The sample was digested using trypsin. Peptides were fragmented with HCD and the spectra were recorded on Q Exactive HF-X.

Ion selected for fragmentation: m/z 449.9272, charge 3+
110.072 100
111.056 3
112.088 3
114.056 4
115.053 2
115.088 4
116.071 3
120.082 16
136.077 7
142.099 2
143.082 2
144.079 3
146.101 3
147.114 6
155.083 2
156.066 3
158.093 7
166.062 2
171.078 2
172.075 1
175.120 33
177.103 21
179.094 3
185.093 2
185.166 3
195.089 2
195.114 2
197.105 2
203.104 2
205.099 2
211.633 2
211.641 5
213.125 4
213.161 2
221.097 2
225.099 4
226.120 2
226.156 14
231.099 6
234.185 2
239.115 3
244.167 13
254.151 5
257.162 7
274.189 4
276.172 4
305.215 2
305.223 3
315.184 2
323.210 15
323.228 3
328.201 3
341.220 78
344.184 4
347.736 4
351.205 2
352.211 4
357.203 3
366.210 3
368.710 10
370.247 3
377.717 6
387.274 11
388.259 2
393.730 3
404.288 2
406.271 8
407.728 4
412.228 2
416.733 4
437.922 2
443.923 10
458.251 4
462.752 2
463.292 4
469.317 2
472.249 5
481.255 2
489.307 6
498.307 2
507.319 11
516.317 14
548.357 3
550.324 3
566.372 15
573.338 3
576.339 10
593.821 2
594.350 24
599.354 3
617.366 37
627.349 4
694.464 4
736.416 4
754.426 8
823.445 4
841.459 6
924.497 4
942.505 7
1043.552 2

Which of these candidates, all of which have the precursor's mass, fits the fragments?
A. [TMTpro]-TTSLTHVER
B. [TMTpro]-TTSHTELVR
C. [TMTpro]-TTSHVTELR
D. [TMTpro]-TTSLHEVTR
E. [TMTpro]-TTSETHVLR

[TMTpro]-TTSHTELVR, labeled B. Number of matched b and y ions: 7 for A, 14 for B, 9 for C, 7 for D and 9 for E.

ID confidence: 99%
Peak assignments:
175.120,y1
274.189,y2
387.274,y3
516.317,y4
617.366,y5
754.426,y6
377.717,y6^2
841.459,y7
942.505,y8
507.319,b2
594.350,b3
366.210,b4^2
416.733,b5^2
481.255,b6^2
158.093,y1-NH3
257.162,y2-NH3
370.247,y3-NH3
498.307,y4-H2O
599.354,y5-H2O
736.416,y6-H2O
368.710,y6-H2O^2
823.445,y7-H2O
412.228,y7-H2O^2
924.497,y8-H2O
462.752,y8-H2O^2
489.307,b2-H2O
576.339,b3-H2O
357.203,b4-H2O^2
407.728,b5-H2O^2
472.249,b6-H2O^2
443.923,parent-H2O^3
185.166,int LV-CO
197.105,int SH-CO
203.104,int TE-CO
213.161,int LV
225.099,int SH
231.099,int TE
239.115,int HT
344.184,int TEL
110.072,H immonium
112.088,R-NH3 immonium
305.215,intact tag